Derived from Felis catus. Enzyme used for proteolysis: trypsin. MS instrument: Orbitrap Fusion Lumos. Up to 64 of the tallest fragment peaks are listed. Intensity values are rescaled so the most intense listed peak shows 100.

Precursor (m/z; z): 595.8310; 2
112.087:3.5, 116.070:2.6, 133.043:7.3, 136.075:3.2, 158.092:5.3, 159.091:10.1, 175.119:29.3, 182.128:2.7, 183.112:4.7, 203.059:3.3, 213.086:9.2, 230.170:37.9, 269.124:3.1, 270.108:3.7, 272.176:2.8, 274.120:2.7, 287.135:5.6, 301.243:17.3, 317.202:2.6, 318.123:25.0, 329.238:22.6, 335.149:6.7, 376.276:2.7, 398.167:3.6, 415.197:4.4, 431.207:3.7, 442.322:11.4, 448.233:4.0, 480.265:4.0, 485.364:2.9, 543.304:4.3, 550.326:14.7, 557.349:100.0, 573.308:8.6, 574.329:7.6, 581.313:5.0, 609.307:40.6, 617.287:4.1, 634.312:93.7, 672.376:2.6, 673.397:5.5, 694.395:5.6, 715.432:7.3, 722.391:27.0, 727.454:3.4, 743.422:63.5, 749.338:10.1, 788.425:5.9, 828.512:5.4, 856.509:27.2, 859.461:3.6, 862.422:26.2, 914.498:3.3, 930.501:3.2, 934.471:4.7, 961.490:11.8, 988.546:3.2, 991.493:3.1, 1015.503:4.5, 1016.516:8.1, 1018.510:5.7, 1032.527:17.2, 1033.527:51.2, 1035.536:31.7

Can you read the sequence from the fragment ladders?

The precursor has m/z 595.8310 and charge 2+, which gives a neutral mass of 1189.647 Da.

y series from the C-terminal end, starting value H2O + H+ (19.018):
y1 175.119: +156.101 = R
y2 335.149: +160.030 = C(+57.02)
y3 448.233: +113.084 = L/I
y4 634.312: +186.079 = W
y5 749.338: +115.026 = D
y6 862.422: +113.084 = L/I
MH+ - last y ion: 328.23 = V with the terminal +229.16

We read the b series from the N-terminus, starting from a proton (1.007):
b1 329.238: +328.231 = V with the terminal +229.16
b2 442.322: +113.084 = L/I
b3 557.349: +115.027 = D
b4 743.422: +186.073 = W
b5 856.509: +113.087 = L/I
From the end of the b ladder to the whole peptide (MH+, less water): 316.14 = possibly C(+57.02) + R (order not shown)

The peptide in the match is [+229.1629]-VLDWIC[+57.0215]R, at 1189.648 Da by calculation. Note that the steps do not separate L from I.

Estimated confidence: 99%
Peak assignments:
* 112.087 = immonium R-NH3
* 133.043 = immonium C(cam)
* 158.092 = y1-NH3
* 159.091 = immonium W
* 175.119 = y1
* 230.170 = whole tag
* 274.120 = internal IC[+57.0215]
* 301.243 = a1
* 318.123 = y2-NH3
* 329.238 = b1
* 335.149 = y2
* 415.197 = internal LDW
* 431.207 = y3-NH3
* 442.322 = b2
* 448.233 = y3
* 557.349 = b3
* 617.287 = y4-NH3
* 634.312 = y4
* 715.432 = a4
* 743.422 = b4
* 749.338 = y5
* 828.512 = a5
* 856.509 = b5
* 862.422 = y6
Another precursor seems to contribute: [+229.1629]-EVDIGLAADVGTLQR (3+, m/z 596.00): b3 573.308, y5 574.329, y6 673.397, y7 788.425, y8 859.461, y9 930.501